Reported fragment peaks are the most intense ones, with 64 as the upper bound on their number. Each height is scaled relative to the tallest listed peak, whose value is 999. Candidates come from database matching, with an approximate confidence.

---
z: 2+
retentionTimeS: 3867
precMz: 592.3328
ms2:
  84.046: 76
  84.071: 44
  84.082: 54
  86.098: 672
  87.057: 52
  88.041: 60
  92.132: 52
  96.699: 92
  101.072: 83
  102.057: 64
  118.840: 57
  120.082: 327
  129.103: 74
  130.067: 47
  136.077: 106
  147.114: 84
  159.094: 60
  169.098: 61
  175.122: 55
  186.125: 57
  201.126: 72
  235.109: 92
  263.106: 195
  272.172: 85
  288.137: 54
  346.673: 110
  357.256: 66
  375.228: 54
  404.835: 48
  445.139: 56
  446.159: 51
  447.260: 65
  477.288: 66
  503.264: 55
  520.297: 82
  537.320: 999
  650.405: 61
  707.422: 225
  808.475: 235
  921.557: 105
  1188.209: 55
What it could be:
#1 FDLTGIPPAPR (prob. 0.99)
Molecular formula: C55H86N14O15
Intensity explained: 65%
Backbone bonds with an ion: 7 of 10
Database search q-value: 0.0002
Precursor neutral mass: 1182.651 Da
Assignments: imm. L/I = 86.098, imm. D = 88.041, imm. F = 120.082, int PA = 169.098, y(1) = 175.122, a(2) = 235.109, b(2) = 263.106, y(2) = 272.172, y(5)-NH3 = 520.297, y(5) = 537.320, y(6) = 650.405, y(7) = 707.422, y(8) = 808.475, y(9) = 921.557

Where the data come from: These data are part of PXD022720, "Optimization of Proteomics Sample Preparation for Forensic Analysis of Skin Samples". Source organism: Homo sapiens. Conditions of this sample: material: epidermal skin (pooled from donors); extract: ProteaseMAX surfactant; time: 16 h trypsin digestion; digestion temperature: 37 °C. Protein digestion was performed with trypsin. Recorded on Q Exactive.